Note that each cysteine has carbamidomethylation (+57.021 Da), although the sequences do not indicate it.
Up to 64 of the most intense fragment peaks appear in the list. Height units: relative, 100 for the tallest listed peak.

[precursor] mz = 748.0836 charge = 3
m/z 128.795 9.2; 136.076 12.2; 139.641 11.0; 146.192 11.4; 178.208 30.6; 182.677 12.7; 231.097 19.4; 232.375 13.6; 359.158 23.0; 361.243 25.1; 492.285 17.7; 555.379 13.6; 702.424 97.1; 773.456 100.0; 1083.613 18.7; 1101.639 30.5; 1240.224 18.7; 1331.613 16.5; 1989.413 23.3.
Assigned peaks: 773.456 is y7, 702.424 is y6, 1101.639 is y10, 361.243 is y3, 359.158 is b3, 231.097 is b2, 1083.613 is y10-H2O, 492.285 is y4
Likeliest peptide: TEQLLENLTVNTIAPIMLTK (fairly confident, 90%)
Modifications: none | Elemental formula: C99H172N24O32S | Error: -0.0 ppm | Matched intensity: 66% | Backbone bonds with an ion: 7 of 19 | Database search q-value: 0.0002 | From protein: Uncharacterized protein LOC113504571 (LOC113504571, A0A7E5WPP9) | Position in protein: 101-120 | Precursor neutral mass: 2241.229 Da

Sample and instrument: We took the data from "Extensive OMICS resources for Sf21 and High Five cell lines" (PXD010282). The study's record names Spodoptera frugiperda and Trichoplusia ni. Conditions of this sample: strain: High Five; material: cells; extract: tryptic peptides, high pH reversed-phase prefractionated; method: MaxQuant Andromeda peak list, HCD FTMS. Proteins were digested with trypsin. Processing: isotope clusters collapsed and converted to charge 1; other peaks left as measured.